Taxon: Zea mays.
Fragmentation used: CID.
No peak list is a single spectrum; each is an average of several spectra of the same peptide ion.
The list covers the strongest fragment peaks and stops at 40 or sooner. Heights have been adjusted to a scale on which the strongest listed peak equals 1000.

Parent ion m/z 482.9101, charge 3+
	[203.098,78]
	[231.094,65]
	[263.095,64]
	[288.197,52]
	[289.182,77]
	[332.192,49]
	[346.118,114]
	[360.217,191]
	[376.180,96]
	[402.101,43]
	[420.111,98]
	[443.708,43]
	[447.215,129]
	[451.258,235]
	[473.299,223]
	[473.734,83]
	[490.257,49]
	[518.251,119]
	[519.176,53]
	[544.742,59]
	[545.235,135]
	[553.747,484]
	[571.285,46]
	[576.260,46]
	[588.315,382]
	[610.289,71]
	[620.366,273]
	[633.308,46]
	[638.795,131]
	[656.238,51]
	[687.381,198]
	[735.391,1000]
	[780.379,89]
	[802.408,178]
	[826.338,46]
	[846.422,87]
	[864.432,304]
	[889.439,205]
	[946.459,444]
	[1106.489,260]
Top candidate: AVGIC(cam)GSDVHYLR
Match confidence: 99%
PTMs: carbamidomethylation on C5
Share of listed intensity explained: 48%
Order not shown by the fragments: A1-V2, L12-R13
Matched peaks: 288.197: y2; 451.258: y3; 588.315: y4; 687.381: y5; 802.408: y6; 889.439: y7; 946.459: y8; 473.734: y8^2+; 1106.489: y9; 553.747: y9^2+; 610.289: y10^2+; 638.795: y11^2+; 571.285: y4-NH3; 544.742: y9-H2O^2+; 545.235: y9-NH3^2+; 420.111: int(C(cam)GSD)